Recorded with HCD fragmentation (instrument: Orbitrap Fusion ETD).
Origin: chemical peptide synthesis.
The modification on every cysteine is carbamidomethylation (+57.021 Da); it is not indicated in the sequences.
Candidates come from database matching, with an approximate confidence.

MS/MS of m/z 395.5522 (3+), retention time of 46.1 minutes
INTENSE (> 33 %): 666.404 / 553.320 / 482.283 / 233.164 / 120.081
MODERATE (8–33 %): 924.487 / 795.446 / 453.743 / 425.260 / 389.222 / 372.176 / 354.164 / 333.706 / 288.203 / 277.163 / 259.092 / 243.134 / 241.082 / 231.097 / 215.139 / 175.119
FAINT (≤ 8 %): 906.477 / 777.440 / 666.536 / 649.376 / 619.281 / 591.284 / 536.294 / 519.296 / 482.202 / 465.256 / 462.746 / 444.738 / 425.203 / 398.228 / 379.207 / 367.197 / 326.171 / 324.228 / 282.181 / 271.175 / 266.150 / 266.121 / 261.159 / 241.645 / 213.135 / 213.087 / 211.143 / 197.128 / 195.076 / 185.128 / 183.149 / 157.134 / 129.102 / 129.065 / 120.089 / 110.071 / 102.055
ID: FIEELAGHIR [99%]
PTMs: none
Elemental formula: C54H85N15O15
Calculated mass: 1183.6350 Da
Precursor error: -0.2 ppm
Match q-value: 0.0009
Neutral mass: 1183.635 Da
Residues the ladder does not order: F1-I2
Assigned peaks:
102.055 E immonium
110.071 H immonium
120.081 F immonium
129.065 internal-AG
157.134 internal-LA-CO
175.119 y1
185.128 internal-LA
213.135 y3++
215.139 internal-IE-CO
231.097 internal-EE-CO
233.164 a2
241.082 internal-EE-H2O
241.645 y4++
243.134 internal-IE
259.092 internal-EE
261.159 b2
266.121 internal-AGH
271.175 y2-NH3
277.163 y5++
288.203 y2
333.706 y6++
354.164 internal-IEE-H2O
372.176 internal-IEE
379.207 internal-LAGH
389.222 y7-H2O++
398.228 y7++
425.260 y3
453.743 y8-H2O++
462.746 y8++
465.256 y4-NH3
482.283 y4
536.294 y5-NH3
553.320 y5
649.376 y6-NH3
666.404 y6
777.440 y7-H2O
795.446 y7
906.477 y8-H2O
924.487 y8